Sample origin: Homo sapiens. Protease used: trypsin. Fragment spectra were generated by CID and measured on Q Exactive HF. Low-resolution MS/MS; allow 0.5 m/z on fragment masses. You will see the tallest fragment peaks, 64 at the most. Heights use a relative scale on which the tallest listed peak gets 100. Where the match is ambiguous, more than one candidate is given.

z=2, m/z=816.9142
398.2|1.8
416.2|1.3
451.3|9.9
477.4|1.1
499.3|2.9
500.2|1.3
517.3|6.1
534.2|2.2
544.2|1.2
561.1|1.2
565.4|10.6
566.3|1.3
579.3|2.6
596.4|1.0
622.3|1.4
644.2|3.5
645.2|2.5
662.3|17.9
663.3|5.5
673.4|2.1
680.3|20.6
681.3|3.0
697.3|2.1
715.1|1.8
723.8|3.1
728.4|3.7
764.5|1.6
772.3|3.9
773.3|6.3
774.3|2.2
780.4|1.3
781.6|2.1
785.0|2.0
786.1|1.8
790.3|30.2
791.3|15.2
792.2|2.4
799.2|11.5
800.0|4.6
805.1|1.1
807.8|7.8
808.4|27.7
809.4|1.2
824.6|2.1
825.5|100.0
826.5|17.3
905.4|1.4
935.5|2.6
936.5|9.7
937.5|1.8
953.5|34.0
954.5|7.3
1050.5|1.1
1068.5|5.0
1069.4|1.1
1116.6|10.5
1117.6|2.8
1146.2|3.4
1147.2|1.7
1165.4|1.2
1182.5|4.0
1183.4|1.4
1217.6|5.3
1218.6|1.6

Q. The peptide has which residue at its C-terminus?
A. Lysine (K)

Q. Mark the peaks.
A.
y1	451.3
y2	565.4
y3	728.4
y4	825.5
y5	953.5
y6	1116.6
y7	1217.6
y8 2+	673.4
y9 2+	723.8
y10 2+	781.6
b5	517.3
b6	680.3
b8	905.4
b9	1068.5
b10	1182.5
y5-H2O	935.5
y5-NH3	936.5
b5-H2O	499.3
b6-H2O	662.3
b7-H2O	790.3
y2 M+1	566.3
b6 M+1	681.3
b7-H2O M+1	791.3
y4 M+1	826.5
y5-NH3 M+1	937.5
y5 M+1	954.5
b9 M+1	1069.4
y6 M+1	1117.6
b10 M+1	1183.4
y7 M+1	1218.6

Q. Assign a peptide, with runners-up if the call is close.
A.
1. ADTQTYQPYNK[TMTpro]	almost certain

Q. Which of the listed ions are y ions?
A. y1, y2, y3, y4, y5, y6, y7, y8, y9 and y10.

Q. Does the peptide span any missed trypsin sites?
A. Count: 0.

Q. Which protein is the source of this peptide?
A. Enhancer of rudimentary homolog (ERH, P84090), residues 74 to 84.